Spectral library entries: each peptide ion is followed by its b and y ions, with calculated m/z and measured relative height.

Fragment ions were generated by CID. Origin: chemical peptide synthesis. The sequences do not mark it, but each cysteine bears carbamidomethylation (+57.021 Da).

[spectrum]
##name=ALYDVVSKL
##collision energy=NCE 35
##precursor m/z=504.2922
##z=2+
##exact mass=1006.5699
185.1284	250 = b(2)
260.1969	240 = y(2)
347.2289	250 = y(3)
348.1918	130 = b(3)
412.2316	220 = y(7)(2+)
438.7449	889 = b(8)(2+)
446.2973	330 = y(4)
463.2187	110 = b(4)
468.7737	70 = y(8)(2+)
545.3657	140 = y(5)
562.2871	450 = b(5)
660.3926	290 = y(6)
661.3555	569 = b(6)
748.3876	290 = b(7)
823.4560	999 = y(7)
876.4825	949 = b(8)

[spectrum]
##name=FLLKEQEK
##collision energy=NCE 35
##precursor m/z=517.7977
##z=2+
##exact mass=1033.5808
261.1598	390 = b(2)
276.1554	30 = y(2)
374.2438	60 = b(3)
387.7214	330 = y(6)(2+)
404.2140	50 = y(3)
444.2635	230 = y(7)(2+)
502.3388	20 = b(4)
533.2566	240 = y(4)
631.3813	70 = b(5)
661.3515	470 = y(5)
759.4399	40 = b(6)
774.4356	999 = y(6)
887.5197	40 = y(7)
888.4825	160 = b(7)

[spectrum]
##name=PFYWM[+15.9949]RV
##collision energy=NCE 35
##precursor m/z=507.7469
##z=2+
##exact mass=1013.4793
245.1284	410 = b(2)
274.1874	30 = y(2)
304.1547	10 = y(4)(2+)
385.6863	20 = y(5)(2+)
408.1918	170 = b(3)
421.2228	110 = y(3)
449.2074	270 = b(6)(2+)
459.2206	120 = y(6)(2+)
594.2711	20 = b(4)
607.3021	320 = y(4)
741.3065	10 = b(5)
770.3654	999 = y(5)
897.4076	20 = b(6)
917.4338	150 = y(6)

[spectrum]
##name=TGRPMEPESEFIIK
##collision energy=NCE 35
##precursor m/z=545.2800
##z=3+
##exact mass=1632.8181
260.1969	20 = y(2)
315.1775	20 = b(3)
336.6603	190 = b(6)(2+)
368.7156	20 = y(6)(2+)
385.1867	60 = b(7)(2+)
449.7080	110 = b(8)(2+)
481.7633	999 = y(8)(2+)
493.2240	40 = b(9)(2+)
520.3494	50 = y(4)
557.7453	20 = b(10)(2+)
631.2795	20 = b(11)(2+)
649.3920	40 = y(5)
660.3312	20 = y(11)(2+)
672.3134	519 = b(6)
687.8215	70 = b(12)(2+)
736.4240	180 = y(6)
738.3818	30 = y(12)(2+)
744.3636	60 = b(13)(2+)
865.4666	30 = y(7)
898.4088	10 = b(8)
962.5193	110 = y(8)

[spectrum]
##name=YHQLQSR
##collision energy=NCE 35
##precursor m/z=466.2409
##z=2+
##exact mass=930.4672
175.1190	60 = y(1)
262.1510	40 = y(2)
301.1295	839 = b(2)
379.1850	20 = b(6)(2+)
384.7092	290 = y(6)(2+)
390.2096	120 = y(3)
429.1881	220 = b(3)
503.2936	240 = y(4)
542.2722	60 = b(4)
631.3522	999 = y(5)
670.3307	30 = b(5)
757.3628	30 = b(6)
768.4111	20 = y(6)

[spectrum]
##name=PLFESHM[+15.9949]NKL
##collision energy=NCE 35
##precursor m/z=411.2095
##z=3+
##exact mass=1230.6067
132.1019	30 = y(1)
211.1441	130 = b(2)
261.1412	10 = y(4)(2+)
329.6707	70 = y(5)(2+)
356.1767	80 = b(6)(2+)
358.2125	20 = b(3)
373.1867	569 = y(6)(2+)
374.2398	40 = y(3)
429.6944	20 = b(7)(2+)
437.7080	30 = y(7)(2+)
487.2551	130 = b(4)
511.2422	999 = y(8)(2+)
521.2752	60 = y(4)
550.7633	170 = b(9)(2+)
567.7842	340 = y(9)(2+)
574.2871	20 = b(5)
658.3341	10 = y(5)
745.3661	30 = y(6)

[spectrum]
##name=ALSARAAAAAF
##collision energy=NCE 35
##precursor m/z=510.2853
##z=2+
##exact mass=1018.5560
166.0863	160 = y(1)
185.1284	40 = b(2)
237.1234	180 = y(2)
308.1605	70 = y(3)
321.1901	10 = b(7)(2+)
374.7086	10 = y(8)(2+)
379.1976	150 = y(4)
392.2272	280 = b(9)(2+)
418.2247	90 = y(9)(2+)
427.7458	999 = b(10)(2+)
450.2347	30 = y(5)
474.7667	50 = y(10)(2+)
499.2987	120 = b(5)
570.3358	50 = b(6)
641.3729	270 = b(7)
677.3729	30 = y(7)
712.4100	220 = b(8)
748.4100	20 = y(8)
783.4471	470 = b(9)
835.4421	100 = y(9)
854.4843	420 = b(10)

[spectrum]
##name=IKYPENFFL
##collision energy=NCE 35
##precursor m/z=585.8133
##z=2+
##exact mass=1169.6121
242.1863	340 = b(2)
279.1703	170 = y(2)
316.1761	10 = b(5)(2+)
373.1976	20 = b(6)(2+)
405.2496	280 = b(3)
426.2387	130 = y(3)
446.7318	50 = b(7)(2+)
502.3024	20 = b(4)
520.2660	669 = b(8)(2+)
529.2713	70 = y(8)(2+)
540.2817	140 = y(4)
631.3450	90 = b(5)
669.3243	20 = y(5)
745.3879	90 = b(6)
766.3770	440 = y(6)
892.4564	310 = b(7)
929.4404	999 = y(7)
1039.5248	260 = b(8)
1057.5353	70 = y(8)

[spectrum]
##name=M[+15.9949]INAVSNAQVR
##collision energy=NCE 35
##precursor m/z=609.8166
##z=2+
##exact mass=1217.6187
175.1190	10 = y(1)
261.1267	120 = b(2)
274.1874	60 = y(2)
375.1697	90 = b(3)
402.2459	90 = y(3)
446.2068	240 = b(4)
473.2831	110 = y(4)
479.7569	20 = y(9)(2+)
545.2752	360 = b(5)
587.3260	150 = y(5)
632.3073	40 = b(6)
674.3580	999 = y(6)
746.3502	20 = b(7)
773.4265	390 = y(7)
817.3873	40 = b(8)
844.4636	200 = y(8)
945.4459	40 = b(9)
958.5065	480 = y(9)
1044.5143	70 = b(10)

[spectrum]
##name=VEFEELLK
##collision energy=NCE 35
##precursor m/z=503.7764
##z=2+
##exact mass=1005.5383
229.1183	350 = b(2)
260.1969	20 = y(2)
373.2809	30 = y(3)
376.1867	30 = b(3)
389.7209	30 = y(6)(2+)
631.3661	110 = y(5)
747.3560	20 = b(6)
778.4345	999 = y(6)
860.4400	40 = b(7)
907.4771	60 = y(7)

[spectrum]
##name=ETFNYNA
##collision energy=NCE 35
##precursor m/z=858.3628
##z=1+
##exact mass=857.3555
367.1612	51 = y(3)
481.2041	102 = y(4)
492.2089	119 = b(4)
628.2725	169 = y(5)
655.2722	999 = b(5)
769.3151	457 = b(6)